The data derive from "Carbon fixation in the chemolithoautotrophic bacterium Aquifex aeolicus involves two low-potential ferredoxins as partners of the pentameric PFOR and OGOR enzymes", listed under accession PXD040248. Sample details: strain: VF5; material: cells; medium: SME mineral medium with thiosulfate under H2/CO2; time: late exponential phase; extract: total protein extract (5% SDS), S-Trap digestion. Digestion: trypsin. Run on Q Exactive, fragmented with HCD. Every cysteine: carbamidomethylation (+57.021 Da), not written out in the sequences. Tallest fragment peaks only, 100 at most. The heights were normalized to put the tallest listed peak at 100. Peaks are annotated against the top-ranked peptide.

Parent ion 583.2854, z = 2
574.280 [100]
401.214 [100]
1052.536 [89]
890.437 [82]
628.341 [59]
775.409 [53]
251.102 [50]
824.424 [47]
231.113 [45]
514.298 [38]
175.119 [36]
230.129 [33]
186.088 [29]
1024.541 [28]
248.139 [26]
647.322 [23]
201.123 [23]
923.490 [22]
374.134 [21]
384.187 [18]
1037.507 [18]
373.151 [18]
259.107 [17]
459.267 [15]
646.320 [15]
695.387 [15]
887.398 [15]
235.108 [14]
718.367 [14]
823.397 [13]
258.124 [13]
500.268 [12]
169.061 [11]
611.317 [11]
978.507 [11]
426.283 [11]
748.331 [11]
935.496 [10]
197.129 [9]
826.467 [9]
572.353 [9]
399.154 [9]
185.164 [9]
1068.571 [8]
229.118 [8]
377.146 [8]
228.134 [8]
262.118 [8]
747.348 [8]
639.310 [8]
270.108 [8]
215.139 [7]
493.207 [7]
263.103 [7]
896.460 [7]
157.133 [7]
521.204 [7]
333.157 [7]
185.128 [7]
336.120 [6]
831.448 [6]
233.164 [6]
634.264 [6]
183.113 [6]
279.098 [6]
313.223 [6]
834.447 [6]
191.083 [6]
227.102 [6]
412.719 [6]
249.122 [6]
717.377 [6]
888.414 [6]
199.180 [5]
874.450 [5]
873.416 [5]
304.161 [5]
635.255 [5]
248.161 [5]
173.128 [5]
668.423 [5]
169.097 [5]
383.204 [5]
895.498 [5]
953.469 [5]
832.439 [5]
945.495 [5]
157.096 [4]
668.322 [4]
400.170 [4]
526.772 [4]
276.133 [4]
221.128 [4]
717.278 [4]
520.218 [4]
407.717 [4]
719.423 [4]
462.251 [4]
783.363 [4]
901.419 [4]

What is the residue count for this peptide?
It contains 9 residues.

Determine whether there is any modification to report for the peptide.
No reportable modification.

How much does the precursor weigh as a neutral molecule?
Multiplying (m/z − 1.00728) by 2 gives a neutral mass of 1164.556 Da.

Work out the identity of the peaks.
175.119 y1 +R | 304.161 y2 +E | 401.214 y3 +P | 514.298 y4 +L | 628.341 y5 +N | 775.409 y6 +F | 890.437 y7 +D | 1037.507 y8 +F | 276.133 b2 +QF | 383.204 y3-H2O | 384.187 y3-NH3 | 611.317 y5-NH3 | 873.416 y7-NH3 | 258.124 b2-H2O | 259.107 b2-NH3 | 373.151 b3-H2O | 374.134 b3-NH3 | 520.218 b4-H2O | 521.204 b4-NH3 | 634.264 b5-H2O | 747.348 b6-H2O | 748.331 b6-NH3 | 248.139 a2 | 574.280 p-H2O 2+ | 227.102 int(PE) | 228.134 int(NL) | 235.108 int(FD-CO) | 262.118 int(FN) | 263.103 int(FD) | 377.146 int(DFN)

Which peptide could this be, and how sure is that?
QFDFNLPER
Probability: 99%